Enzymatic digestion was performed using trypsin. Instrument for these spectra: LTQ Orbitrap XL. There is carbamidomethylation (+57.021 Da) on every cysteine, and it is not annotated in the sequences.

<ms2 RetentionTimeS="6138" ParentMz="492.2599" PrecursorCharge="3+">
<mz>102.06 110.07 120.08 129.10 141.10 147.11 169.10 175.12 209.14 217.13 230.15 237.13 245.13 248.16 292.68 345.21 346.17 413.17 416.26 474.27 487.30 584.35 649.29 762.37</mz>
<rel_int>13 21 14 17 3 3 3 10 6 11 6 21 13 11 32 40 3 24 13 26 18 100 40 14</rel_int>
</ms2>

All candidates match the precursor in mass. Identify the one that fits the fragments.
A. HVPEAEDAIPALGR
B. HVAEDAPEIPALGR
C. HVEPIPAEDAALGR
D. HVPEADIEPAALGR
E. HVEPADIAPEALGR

(D)
b and y ion matches: 3 for A, 3 for B, 4 for C, 8 for D and 5 for E.

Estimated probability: 0.99
Fragment matches:
* 102.06 = immonium E
* 110.07 = immonium H
* 141.10 = internal PA-CO
* 169.10 = internal PA
* 175.12 = y1
* 209.14 = a2
* 237.13 = b2
* 292.68 = y6 2+
* 413.17 = internal PEAD
* 416.26 = y4
* 487.30 = y5
* 584.35 = y6
* 649.29 = b6
* 762.37 = b7